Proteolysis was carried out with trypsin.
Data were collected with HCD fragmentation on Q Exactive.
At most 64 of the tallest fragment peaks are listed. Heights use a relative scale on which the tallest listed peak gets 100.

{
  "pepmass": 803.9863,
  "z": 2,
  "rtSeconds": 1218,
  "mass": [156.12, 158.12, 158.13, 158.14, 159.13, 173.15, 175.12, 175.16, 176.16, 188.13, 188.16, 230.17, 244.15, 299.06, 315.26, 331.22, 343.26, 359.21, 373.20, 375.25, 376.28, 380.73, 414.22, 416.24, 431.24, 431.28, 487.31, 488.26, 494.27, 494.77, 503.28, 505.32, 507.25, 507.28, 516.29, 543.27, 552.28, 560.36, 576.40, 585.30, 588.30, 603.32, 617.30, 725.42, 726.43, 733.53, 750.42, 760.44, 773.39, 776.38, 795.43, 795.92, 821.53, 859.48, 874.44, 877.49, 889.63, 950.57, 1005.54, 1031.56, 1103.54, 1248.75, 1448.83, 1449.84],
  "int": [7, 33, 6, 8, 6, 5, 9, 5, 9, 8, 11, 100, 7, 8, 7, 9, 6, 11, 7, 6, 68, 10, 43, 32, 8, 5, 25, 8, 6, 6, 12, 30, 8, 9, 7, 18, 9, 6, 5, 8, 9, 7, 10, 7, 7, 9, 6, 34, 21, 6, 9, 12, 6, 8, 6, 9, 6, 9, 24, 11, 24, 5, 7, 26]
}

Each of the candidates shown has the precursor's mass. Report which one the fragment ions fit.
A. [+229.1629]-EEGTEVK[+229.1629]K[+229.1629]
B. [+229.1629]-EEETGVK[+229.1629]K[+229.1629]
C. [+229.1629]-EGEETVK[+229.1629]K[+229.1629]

Select B ([+229.1629]-EEETGVK[+229.1629]K[+229.1629]). Count the b and y ions that match: 7 for A, 9 for B and 5 for C.

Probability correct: 98%
Peak annotations:
230.17	whole tag
331.22	a1
359.21	b1
376.28	y1
488.26	b2
560.36	y6 2+
617.30	b3
733.53	y2
874.44	b6
889.63	y4
1248.75	y7